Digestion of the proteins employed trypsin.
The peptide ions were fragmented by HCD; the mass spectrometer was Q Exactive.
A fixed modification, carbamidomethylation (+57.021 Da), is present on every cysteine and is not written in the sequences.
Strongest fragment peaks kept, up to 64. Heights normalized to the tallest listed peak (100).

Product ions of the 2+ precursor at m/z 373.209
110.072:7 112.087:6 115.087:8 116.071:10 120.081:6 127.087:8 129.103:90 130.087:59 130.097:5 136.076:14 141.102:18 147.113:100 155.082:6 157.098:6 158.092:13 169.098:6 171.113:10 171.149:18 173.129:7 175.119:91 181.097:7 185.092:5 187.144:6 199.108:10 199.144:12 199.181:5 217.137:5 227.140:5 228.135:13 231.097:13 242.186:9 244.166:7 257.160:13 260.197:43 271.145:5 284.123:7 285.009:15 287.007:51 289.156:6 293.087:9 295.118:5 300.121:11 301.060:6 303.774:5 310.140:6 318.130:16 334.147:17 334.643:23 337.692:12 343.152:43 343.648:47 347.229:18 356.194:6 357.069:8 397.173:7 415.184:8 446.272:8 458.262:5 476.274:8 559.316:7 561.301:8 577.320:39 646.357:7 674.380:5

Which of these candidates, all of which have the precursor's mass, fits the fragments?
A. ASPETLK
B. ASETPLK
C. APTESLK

(C)

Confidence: very strong, 99%
Interpreted peaks:
ion	m/z
y1-H2O	129.103
y1-NH3	130.087
a2	141.102
y1	147.113
b2	169.098
y2-H2O	242.186
y2	260.197
internal TES-H2O	300.121
internal TES	318.130
y6++	337.692
y3	347.229
internal PTES	415.184
y4-H2O	458.262
y4	476.274
y5-H2O	559.316
y5	577.320
y6	674.380